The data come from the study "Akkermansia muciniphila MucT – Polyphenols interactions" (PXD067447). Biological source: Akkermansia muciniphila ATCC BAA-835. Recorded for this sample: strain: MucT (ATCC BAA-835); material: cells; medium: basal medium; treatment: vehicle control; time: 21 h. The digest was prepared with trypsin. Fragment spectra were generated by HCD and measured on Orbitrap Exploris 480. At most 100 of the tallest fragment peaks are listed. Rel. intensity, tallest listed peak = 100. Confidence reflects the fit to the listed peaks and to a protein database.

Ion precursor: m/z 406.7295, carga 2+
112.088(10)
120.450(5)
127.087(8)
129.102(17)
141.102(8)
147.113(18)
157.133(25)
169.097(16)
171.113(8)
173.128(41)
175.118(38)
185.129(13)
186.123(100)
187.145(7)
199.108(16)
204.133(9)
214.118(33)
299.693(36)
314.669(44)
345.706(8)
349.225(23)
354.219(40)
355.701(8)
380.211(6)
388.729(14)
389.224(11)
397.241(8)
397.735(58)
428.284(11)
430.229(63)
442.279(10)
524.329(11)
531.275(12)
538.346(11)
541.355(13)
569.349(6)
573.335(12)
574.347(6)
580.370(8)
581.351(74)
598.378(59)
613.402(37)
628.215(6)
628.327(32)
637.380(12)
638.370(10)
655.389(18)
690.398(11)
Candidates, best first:
  LAPTPEGK: high
Molecular formula: C36H61N9O12
Precursor mass error: +0.6 ppm
Intensity explained: 32%
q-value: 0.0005
Source protein: Metal dependent phosphohydrolase (Amuc_0937, B2UQN4)
Protein's organism: Akkermansia muciniphila
Order taken from the database: L1-A2, P5-E6
Interpreted peaks:
147.113: y1
204.133: y2
430.229: y4
531.275: y5
628.327: y6
314.669: y6++
185.129: b2
129.102: y1-H2O
186.123: y2-H2O
157.133: a2